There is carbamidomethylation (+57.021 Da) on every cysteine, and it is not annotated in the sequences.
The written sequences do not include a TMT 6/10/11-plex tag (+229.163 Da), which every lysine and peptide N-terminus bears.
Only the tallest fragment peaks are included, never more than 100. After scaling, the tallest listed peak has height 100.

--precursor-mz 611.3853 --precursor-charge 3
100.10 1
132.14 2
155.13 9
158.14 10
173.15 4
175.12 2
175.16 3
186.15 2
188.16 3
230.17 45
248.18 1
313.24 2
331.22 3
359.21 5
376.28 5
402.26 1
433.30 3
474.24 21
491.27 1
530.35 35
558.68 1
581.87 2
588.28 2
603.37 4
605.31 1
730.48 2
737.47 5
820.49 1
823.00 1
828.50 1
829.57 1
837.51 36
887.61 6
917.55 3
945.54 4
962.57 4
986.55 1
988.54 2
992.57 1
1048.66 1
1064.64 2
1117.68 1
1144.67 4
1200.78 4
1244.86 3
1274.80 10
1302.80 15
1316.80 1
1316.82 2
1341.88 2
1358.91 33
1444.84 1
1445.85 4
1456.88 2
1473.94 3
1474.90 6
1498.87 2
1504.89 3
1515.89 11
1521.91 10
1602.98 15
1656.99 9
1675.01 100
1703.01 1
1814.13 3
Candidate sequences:
- EDNKKPGK (confidence 99%)
PTMs: only the fixed ones; Precursor error: +0.1 ppm; Bond coverage: 7 of 7; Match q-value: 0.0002; Neutral mass: 1831.134 Da; Residues whose order the peaks leave open: none
Peak assignments:
  230.17 tag ion
  331.22 a1
  359.21 b1
  376.28 y1
  433.30 y2
  474.24 b2
  530.35 y3
  588.28 b3
  737.47 y7++
  829.57 int. NKK
  887.61 y4
  917.55 a4
  945.54 b4
  1244.86 y5
  1274.80 a5
  1302.80 b5
  1341.88 y6-NH3
  1358.91 y6
  1456.88 b7
  1473.94 y7

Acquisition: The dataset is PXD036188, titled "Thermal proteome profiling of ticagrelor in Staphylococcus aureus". Source organism: Staphylococcus aureus. Recorded for this sample: tmt mix: ticagrelor doses and temperatures (2D thermal proteome profiling). For digestion, trypsin was used. MS/MS acquired on Q Exactive.